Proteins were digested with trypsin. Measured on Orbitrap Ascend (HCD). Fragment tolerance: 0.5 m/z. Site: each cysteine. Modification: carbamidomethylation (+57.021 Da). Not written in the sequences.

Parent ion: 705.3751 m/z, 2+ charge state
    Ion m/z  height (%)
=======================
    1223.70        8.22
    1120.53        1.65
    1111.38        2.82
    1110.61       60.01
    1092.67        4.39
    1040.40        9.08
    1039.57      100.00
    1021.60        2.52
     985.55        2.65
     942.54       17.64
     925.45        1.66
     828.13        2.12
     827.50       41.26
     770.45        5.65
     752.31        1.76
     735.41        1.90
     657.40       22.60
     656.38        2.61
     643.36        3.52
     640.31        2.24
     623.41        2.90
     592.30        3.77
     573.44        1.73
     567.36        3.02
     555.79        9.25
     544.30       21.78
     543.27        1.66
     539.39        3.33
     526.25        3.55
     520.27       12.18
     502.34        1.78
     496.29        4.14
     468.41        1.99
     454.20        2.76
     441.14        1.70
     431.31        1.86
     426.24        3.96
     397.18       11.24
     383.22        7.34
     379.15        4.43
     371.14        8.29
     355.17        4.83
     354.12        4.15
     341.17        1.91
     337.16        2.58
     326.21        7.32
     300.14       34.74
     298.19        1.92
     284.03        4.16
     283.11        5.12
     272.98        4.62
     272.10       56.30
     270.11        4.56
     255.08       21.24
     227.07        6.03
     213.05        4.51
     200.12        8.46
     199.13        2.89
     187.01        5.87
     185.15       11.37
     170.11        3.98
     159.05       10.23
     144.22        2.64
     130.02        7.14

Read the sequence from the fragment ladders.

For precursor m/z 705.3751 and charge 2+: neutral mass 1408.736 Da.

y series (read from the C-terminus; start 19.018, water plus a proton):
y 185.15: +166.13 = an unassigned stretch
y 300.14: +114.99 = D
y 397.18: +97.04 = P
y 544.30: +147.12 = F
y 657.40: +113.10 = L/I
y 770.45: +113.05 = L/I
y 827.50: +57.05 = G
y 942.54: +115.04 = D
y 1039.57: +97.03 = P
y 1110.61: +71.04 = A
y 1223.70: +113.09 = L/I
Between the last y ion and the whole peptide (MH+): 186.04 = W

The steps fix WLAPDGLLFPD{166.13}, where a mass stands for residues that they leave open. I and L are not distinguished.

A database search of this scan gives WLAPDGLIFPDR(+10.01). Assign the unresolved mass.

166.13: R(+10.01), 166.109 by calculation
Total: 1408.738 Da calculated, 1408.736 Da from the precursor.

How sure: very high, 99%
Peaks accounted for: y1 185.15, y2 300.14, y3 397.18, y4 544.30, y5 657.40, y6 770.45, y7 827.50, y8 942.54, y9 1039.57, y9++ 520.27, y10 1110.61, y10++ 555.79, y11 1223.70, b3 371.14, y2-NH3 283.11, y3-H2O 379.15, y4-H2O 526.25, y8-NH3 925.45, y9-H2O 1021.60, b7-H2O 735.41, a2 272.10, a9 985.55, y9 M+1 1040.40